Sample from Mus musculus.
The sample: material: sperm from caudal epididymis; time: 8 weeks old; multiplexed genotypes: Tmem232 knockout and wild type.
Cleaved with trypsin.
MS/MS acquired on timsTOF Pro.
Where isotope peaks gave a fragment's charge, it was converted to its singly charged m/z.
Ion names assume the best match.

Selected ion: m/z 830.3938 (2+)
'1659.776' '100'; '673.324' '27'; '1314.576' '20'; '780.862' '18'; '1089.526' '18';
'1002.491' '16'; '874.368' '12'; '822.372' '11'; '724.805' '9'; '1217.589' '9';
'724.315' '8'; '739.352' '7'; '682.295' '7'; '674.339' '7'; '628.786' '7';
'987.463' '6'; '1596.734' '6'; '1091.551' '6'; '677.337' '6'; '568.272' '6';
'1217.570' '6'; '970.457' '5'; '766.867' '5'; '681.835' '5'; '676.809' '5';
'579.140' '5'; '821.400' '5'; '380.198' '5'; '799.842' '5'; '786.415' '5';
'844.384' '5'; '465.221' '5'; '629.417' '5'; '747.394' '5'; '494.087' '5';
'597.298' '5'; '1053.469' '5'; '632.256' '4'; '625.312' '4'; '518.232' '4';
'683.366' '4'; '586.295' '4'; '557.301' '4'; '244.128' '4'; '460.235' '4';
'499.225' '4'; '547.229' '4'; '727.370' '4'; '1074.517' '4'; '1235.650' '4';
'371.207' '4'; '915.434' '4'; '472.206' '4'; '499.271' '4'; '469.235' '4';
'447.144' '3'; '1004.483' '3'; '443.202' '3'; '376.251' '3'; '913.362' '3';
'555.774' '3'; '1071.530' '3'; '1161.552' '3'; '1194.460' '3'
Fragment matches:
y3: 371.207
y4: 499.271
y5: 586.295
y6: 673.324
y7: 786.415
y9: 1002.491
y10: 1089.526
y11: 1217.570
y13²⁺: 724.315
y14²⁺: 780.862
b8: 874.368
b9: 987.463
y12-H2O: 1314.576
p-H2O²⁺: 821.400
p: 1659.776
int LN[Deamidated]DQ: 472.206
Assignment: VLN[Deamidated]DQSSELSSQHSK, probability 95%
Modified residues: deamidation on N3
Protein's organism: Mus musculus
Neutral mass: 1658.773 Da